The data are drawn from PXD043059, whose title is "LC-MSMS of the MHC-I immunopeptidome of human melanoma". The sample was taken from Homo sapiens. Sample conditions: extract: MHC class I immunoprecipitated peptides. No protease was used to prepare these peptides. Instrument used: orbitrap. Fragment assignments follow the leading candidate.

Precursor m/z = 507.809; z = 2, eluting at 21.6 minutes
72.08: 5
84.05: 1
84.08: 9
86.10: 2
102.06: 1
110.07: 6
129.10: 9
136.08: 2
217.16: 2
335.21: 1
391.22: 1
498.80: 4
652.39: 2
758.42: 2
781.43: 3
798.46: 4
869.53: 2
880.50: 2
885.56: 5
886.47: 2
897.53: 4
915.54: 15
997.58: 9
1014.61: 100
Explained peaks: 217.16 (y2+), 885.56 (y7+), 335.21 (b5++), 798.46 (b6+), 897.53 (b7+), 652.39 (b5-NH3+), 781.43 (b6-NH3+), 391.22 (b6-NH3++), 880.50 (b7-NH3+), 102.06 (a1+), 869.53 (a7+), 498.80 (precursor-H2O++), 1014.61 (precursor+), 72.08 (imm(V)), 84.05 (imm(E-H2O)), 84.08 (imm(K-NH3))
Leading candidate: ERRVKEVV
Conf.: 99%
Modified residues: none | Chemical formula: C43H79N15O13 | Calculated mass: 1013.5982 Da | Intensity explained: 76% | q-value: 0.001 | Observed mass: 1013.603 Da | Residues whose order the peaks leave open: R2-K5